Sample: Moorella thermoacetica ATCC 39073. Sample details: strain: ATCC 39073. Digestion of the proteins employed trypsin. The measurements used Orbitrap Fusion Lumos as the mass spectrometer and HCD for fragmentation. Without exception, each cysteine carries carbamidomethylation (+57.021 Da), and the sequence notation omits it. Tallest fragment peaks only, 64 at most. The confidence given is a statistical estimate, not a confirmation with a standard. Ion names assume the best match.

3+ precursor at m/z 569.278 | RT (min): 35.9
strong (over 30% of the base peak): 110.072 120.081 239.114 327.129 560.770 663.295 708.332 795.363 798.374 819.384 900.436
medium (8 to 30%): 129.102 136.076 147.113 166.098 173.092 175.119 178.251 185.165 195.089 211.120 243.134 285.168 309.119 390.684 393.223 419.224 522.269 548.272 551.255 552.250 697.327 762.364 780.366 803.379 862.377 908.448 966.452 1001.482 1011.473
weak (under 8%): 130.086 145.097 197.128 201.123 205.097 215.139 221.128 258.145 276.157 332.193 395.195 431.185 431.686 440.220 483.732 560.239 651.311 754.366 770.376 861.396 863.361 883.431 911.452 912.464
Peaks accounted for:
- y1 +R, 175.119
- y3 +AF, 393.223
- y4 +E, 522.269
- y5 +E, 651.311
- y6 +G, 708.332
- y7 +S, 795.363
- y8 +L, 908.448
- b2 +RQ, 285.168
- b6, 697.327
- b7 +T, 798.374
- b8 +L, 911.452
- y10-H2O^2+, 560.770
- b4-H2O^2+, 211.120
- b5-NH3, 551.255
- b7-H2O, 780.366
- b7-H2O^2+, 390.684
- a7, 770.376
- int(LSG), 258.145
- imm(F), 120.081
ID: RQPGEETLSGEEAFR
Assignment confidence: 0.99
Molecular formula: C71H112N22O27 | From protein: MotA/TolQ/ExbB proton channel (Moth_0781, Q2RKE0) | Species: Moorella thermoacetica | Precursor neutral mass: 1704.812 Da